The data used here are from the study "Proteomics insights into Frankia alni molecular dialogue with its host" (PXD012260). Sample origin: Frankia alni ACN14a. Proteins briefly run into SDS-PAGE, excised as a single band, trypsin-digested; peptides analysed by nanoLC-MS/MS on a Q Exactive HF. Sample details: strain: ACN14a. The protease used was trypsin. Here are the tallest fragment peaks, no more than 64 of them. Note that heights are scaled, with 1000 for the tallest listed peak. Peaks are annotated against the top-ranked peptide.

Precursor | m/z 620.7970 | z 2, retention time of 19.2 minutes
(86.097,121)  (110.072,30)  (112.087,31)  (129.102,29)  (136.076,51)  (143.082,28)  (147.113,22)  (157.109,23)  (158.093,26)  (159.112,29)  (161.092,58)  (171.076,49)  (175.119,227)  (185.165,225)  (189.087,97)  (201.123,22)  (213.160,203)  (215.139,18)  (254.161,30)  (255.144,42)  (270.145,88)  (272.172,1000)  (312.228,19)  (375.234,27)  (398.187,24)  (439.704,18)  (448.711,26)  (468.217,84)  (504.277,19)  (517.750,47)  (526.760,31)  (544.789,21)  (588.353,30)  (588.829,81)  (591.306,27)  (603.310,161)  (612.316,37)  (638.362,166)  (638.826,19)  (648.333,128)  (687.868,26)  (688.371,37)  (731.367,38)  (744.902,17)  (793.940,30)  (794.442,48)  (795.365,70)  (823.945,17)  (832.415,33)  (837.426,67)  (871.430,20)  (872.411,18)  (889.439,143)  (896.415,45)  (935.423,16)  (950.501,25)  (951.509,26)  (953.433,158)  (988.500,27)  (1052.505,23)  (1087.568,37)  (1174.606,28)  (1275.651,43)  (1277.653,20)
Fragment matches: {"y1": 175.12, "y3": 375.23, "y4": 504.28, "y5": 591.31, "y6": 648.33, "y7": 795.37, "y7²⁺": 398.19, "y8": 896.42, "y8²⁺": 448.71, "y9": 953.43, "y10": 1052.51, "y10²⁺": 526.76, "b2": 189.09, "y1-H2O": 157.11, "y1-NH3": 158.09, "y7-CH4SO": 731.37, "y8-CH4SO": 832.42, "y8-H2O²⁺": 439.70, "y9-CH4SO": 889.44, "y9-H2O": 935.42, "y9-H2O²⁺": 468.22, "y10-CH4SO": 988.50, "y10-H2O²⁺": 517.75, "b2-H2O": 171.08, "b3-H2O": 270.15, "a2": 161.09, "imm. L/I": 86.10, "imm. R-NH3": 112.09}
First choice: TSVGTM(+15.99)GSESLR (firm, 99%)
PTMs: oxidation on M6
Chemical formula: C48H85N15O21S
Calculated mass: 1239.5765 Da
Backbone bonds with an ion: 9 of 11
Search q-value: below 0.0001
Species: Frankia alni
Neutral mass: 1239.579 Da